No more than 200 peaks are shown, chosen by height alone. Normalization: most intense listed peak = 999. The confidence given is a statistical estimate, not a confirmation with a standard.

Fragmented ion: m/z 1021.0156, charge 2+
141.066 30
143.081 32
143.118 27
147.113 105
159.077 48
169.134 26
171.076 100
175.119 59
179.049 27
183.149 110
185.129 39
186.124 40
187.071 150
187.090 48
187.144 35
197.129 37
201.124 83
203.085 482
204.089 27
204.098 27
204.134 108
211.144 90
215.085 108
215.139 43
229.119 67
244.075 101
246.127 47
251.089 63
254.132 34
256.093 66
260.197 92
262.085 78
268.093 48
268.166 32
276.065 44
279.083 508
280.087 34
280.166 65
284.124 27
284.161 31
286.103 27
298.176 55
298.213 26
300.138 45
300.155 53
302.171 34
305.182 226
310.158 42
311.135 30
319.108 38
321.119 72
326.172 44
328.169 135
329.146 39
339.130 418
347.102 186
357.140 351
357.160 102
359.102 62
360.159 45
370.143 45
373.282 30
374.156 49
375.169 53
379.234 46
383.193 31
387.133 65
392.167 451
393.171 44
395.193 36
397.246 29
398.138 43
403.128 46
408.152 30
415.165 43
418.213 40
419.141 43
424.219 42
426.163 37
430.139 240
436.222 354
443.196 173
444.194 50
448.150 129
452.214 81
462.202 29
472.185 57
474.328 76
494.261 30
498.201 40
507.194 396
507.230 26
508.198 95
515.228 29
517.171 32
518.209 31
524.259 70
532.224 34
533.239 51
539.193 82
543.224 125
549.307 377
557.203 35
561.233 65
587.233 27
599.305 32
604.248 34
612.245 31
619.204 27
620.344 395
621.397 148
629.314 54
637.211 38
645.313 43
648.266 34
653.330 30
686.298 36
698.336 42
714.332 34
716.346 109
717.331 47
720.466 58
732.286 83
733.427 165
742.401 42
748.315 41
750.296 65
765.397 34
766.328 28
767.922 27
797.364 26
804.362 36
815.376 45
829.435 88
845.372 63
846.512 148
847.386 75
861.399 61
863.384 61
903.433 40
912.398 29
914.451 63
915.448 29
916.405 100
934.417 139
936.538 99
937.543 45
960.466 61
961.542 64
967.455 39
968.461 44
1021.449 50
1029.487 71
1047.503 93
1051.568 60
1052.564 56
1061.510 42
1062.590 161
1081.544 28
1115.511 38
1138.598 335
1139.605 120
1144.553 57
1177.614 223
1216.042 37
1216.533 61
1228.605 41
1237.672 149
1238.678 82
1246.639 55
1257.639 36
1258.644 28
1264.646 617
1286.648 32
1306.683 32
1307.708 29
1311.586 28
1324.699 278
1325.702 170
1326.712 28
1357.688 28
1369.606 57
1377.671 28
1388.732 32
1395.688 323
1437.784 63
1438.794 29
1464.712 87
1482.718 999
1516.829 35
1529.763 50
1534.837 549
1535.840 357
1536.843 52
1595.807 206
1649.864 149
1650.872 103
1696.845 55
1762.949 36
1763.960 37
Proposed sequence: M[Oxidation]MLDPLSVSDSEVFTIIK
ID confidence: 55%
Competing matches: MM[Oxidation]LDPLSVSDSEVFTIIK - 45%
The doubt is over which residue is modified.
Precursor neutral mass: 2040.017 Da
Ion assignments (top candidate):
y14: 1534.837
b2: 279.083
b3: 392.167
b4: 507.194
y14 iso1: 1535.840
y10: 1138.598
y12: 1324.699
b4-CH4SO: 443.196
y12 iso1: 1325.702
y11: 1237.672
y15: 1649.864
y5: 621.397
b3-CH4SO: 328.169
y10 iso1: 1139.605
b2-CH4SO: 215.085
y1: 147.113
y15 iso1: 1650.872
y8: 936.538
b4 iso1: 508.198
y2: 260.197
y11 iso1: 1238.678
y4: 474.328
int(PLS-H2O): 280.166
a2: 251.089
y13: 1437.784
y9: 1051.568
y6: 720.466
y9 iso1: 1052.564
int(PLS): 298.176
y14 iso2: 1536.843
b3-H2O: 374.156
b6: 717.331
int(MLD): 360.159
y8 iso1: 937.543
int(LDP): 326.172
b3 iso1: 393.171
int(SDSE): 419.141
b8: 903.433
y16 iso1: 1763.960
b7: 804.362
y16: 1762.949
y14-H2O: 1516.829
b2 iso1: 280.087
b5: 604.248
int(PLSVSD): 599.305
y12-H2O: 1306.683
b6-CH4SO: 653.330
y3: 373.282
y13 iso1: 1438.794
int(PLSV): 397.246
y12 iso2: 1326.712
y14²⁺: 767.922

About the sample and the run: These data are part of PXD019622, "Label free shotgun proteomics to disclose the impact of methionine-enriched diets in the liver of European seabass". The origin of the sample is Dicentrarchus labrax. Recorded for this sample: material: liver; time: 85 days of feeding. Protease for the digest: trypsin. For these measurements the instrument was Q Exactive.